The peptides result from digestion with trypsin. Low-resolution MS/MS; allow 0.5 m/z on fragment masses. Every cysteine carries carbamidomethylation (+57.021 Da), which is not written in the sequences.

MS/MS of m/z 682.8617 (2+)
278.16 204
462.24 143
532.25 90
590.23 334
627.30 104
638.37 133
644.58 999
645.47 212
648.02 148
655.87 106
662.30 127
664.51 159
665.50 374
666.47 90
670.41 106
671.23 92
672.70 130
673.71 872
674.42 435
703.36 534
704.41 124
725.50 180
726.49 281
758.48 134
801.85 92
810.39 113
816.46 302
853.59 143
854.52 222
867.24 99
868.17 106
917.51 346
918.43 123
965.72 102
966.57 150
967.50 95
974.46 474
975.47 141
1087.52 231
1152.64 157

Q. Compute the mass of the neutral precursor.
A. It is 1363.709 Da, since (m/z − 1.00728) × 2 gives that value.

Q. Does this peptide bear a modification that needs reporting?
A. No modification to report.

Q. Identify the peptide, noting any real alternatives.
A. YNLGTILQEASR (prob. 99%)

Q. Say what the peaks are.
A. [(278.16, "b2"), (462.24, "y4"), (532.25, "b5-NH3"), (590.23, "y5"), (662.30, "b6"), (673.71, "prec-H2O++"), (703.36, "y6"), (704.41, "y6 iso1"), (758.48, "b7-NH3"), (816.46, "y7"), (917.51, "y8"), (918.43, "y8 iso1"), (974.46, "y9"), (975.47, "y9 iso1"), (1087.52, "y10")]

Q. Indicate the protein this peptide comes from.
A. Atrial natriuretic peptide receptor A (CGI_10023999, K1QGV1), residues 221 to 232.

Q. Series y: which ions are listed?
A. y4, y5, y6, y7, y8, y9 and y10.

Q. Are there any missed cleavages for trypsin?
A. No.

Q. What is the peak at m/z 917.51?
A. m/z 917.51 = y8; the last 8 residues (TILQEASR), charge 1+.